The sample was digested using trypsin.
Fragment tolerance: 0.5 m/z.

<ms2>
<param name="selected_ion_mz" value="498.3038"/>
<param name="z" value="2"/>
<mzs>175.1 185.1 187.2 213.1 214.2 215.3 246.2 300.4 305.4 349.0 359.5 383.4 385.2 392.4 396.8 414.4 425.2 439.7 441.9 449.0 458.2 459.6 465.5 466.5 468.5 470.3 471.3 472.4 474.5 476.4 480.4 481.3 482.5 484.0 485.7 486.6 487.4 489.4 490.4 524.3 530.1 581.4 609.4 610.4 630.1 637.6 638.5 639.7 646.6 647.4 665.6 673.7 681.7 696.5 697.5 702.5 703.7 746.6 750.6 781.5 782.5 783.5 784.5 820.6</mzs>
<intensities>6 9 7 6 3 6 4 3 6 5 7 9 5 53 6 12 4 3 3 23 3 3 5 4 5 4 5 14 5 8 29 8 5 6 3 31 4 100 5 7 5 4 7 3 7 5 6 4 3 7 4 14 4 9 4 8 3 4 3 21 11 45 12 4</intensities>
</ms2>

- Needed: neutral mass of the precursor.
  994.593 Da, which is the difference m/z − 1.00728 multiplied by 2.

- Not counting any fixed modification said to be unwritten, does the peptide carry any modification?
  Negative.

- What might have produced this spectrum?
  VLSSHLLAR
Estimated probability: 99%
Other candidates: none

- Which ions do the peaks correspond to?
  175.1 y1, 185.1 a2, 213.1 b2, 246.2 y2, 383.4 y7-18(2+), 392.4 y7(2+), 449.0 y8(2+), 472.4 y4, 489.4 prec-18(2+), 524.3 b5, 696.5 y6, 697.5 y6 iso1, 750.6 b7, 783.5 y7, 784.5 y7 iso1

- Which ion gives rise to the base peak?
  The ion prec-18(2+) accounts for m/z 489.4: the whole peptide after loss of water.

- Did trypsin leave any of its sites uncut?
  No missed cleavages.

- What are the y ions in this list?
  y1, y2, y4, y6, y7 and y8.